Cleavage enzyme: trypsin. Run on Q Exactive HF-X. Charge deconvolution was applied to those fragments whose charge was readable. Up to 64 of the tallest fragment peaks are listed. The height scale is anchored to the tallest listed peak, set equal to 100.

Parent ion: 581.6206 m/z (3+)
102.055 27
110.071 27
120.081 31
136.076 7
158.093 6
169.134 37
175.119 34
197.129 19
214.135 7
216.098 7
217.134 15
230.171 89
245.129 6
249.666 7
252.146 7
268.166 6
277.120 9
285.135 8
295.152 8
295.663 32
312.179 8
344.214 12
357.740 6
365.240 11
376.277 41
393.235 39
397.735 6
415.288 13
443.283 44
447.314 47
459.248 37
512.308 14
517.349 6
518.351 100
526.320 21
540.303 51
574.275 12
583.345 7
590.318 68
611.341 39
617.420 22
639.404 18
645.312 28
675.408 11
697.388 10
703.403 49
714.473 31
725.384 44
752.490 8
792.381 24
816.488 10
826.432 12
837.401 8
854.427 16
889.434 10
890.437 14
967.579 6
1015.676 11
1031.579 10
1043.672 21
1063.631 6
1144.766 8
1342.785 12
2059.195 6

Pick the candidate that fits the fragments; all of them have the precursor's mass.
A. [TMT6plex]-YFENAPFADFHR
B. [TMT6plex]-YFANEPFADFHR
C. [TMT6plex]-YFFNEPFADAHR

Pick B, [TMT6plex]-YFANEPFADFHR. b and y ions matched: 10 for A, 12 for B and 4 for C.

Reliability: 99%
Ion assignments:
| m/z | ion |
|---|---|
| 102.055 | imm E |
| 110.071 | imm H |
| 120.081 | imm F |
| 136.076 | imm Y |
| 158.093 | y1-NH3 |
| 175.119 | y1 |
| 230.171 | intact tag |
| 295.152 | y2-NH3 |
| 312.179 | y2 |
| 365.240 | a1 |
| 393.235 | b1 |
| 459.248 | y3 |
| 512.308 | a2 |
| 540.303 | b2 |
| 574.275 | y4 |
| 583.345 | a3 |
| 611.341 | b3 |
| 645.312 | y5 |
| 697.388 | a4 |
| 725.384 | b4 |
| 792.381 | y6 |
| 826.432 | a5 |
| 837.401 | b5-NH3 |
| 854.427 | b5 |
| 889.434 | y7 |